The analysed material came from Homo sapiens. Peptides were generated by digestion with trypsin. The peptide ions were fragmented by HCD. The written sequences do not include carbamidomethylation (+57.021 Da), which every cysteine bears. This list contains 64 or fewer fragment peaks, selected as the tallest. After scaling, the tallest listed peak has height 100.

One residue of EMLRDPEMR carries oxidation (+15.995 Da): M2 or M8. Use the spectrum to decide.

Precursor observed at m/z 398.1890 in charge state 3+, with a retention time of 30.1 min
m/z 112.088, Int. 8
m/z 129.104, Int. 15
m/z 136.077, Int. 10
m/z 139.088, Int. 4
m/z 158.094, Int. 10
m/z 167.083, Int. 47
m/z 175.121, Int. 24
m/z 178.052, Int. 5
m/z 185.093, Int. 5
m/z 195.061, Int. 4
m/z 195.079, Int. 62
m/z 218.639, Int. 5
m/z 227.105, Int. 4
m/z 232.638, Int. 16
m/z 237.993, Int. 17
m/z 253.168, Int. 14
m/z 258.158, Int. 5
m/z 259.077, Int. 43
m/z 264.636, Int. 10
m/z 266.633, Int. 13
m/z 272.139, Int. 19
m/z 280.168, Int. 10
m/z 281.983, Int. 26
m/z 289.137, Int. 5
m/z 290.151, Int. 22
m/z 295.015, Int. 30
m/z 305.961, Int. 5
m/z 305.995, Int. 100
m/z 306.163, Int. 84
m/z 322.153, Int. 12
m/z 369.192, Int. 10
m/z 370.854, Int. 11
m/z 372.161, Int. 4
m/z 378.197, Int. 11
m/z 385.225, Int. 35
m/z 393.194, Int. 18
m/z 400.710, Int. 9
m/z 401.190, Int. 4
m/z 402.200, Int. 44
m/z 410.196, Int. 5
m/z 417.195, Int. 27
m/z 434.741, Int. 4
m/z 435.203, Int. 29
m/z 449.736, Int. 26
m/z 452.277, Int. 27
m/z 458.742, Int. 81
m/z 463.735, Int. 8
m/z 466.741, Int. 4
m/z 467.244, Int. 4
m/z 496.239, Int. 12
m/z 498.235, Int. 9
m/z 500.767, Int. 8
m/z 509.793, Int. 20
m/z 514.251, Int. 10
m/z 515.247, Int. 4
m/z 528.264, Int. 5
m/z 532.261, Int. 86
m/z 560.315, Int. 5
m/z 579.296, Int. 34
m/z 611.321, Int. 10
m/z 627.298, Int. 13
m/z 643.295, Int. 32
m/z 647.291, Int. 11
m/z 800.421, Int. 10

The position is M2, as in EM(ox)LRDPEMR. Checked against y2 at 306.163, y6^2 at 402.200 and y7^2 at 458.742: M2 fits, no fit for M8.

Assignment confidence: 0.99
Explained peaks:
175.121: y1
306.163: y2
435.203: y3
532.261: y4
266.633: y4^2
647.291: y5
402.200: y6^2
458.742: y7^2
158.094: y1-NH3
289.137: y2-NH3
417.195: y3-H2O
514.251: y4-H2O
393.194: y6-H2O^2
449.736: y7-H2O^2
259.077: b2-H2O
372.161: b3-H2O
528.264: b4-H2O
264.636: b4-H2O^2
643.295: b5-H2O
322.153: b5-H2O^2
227.105: PE internal
272.139: RD internal
369.192: RDP internal
385.225: LRD internal
498.235: RDPE internal
112.088: imm R-NH3